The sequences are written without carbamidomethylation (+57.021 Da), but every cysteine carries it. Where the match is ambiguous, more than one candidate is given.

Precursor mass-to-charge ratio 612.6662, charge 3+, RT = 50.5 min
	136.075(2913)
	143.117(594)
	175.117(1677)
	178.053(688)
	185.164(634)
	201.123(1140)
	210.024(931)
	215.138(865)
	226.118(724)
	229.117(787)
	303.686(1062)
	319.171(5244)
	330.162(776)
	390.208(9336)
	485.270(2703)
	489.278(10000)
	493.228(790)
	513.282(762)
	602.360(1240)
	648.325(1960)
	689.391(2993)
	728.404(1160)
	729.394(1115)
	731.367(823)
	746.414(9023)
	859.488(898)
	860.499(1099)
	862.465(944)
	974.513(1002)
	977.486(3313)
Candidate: DKQLYTLDLGSLVAGSR (0.99)
Formula: C80H134N22O27
Monoisotopic mass: 1834.9789 Da
Bond coverage: 11 of 16
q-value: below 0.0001
Protein match: ATP-dependent Clp protease ATP-binding subunit ClpC (RAM_44790, A0A9R0P745)
Residues: 221-237
Matched peaks:
	136.075(2913) [imm(Y)]
	143.117(594) [unknown]
	175.117(1677) [y1]
	178.053(688) [unknown]
	185.164(634) [unknown]
	201.123(1140) [int SL]
	210.024(931) [unknown]
	215.138(865) [int TL]
	226.118(724) [b2-18]
	229.117(787) [int LD]
	303.686(1062) [unknown]
	319.171(5244) [y3]
	330.162(776) [int TLD]
	390.208(9336) [y4]
	485.270(2703) [b4]
	489.278(10000) [y5]
	493.228(790) [int YTLD]
	513.282(762) [unknown]
	602.360(1240) [y6]
	648.325(1960) [b5]
	689.391(2993) [y7]
	728.404(1160) [y8-18]
	729.394(1115) [y8-17]
	731.367(823) [b6-18]
	746.414(9023) [y8]
	859.488(898) [y9]
	860.499(1099) [unknown]
	862.465(944) [b7]
	974.513(1002) [y10]
	977.486(3313) [b8]

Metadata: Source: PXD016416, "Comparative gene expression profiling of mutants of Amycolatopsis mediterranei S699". Taxon: Amycolatopsis mediterranei S699. Enzyme used for proteolysis: trypsin. The instrument was Q Exactive.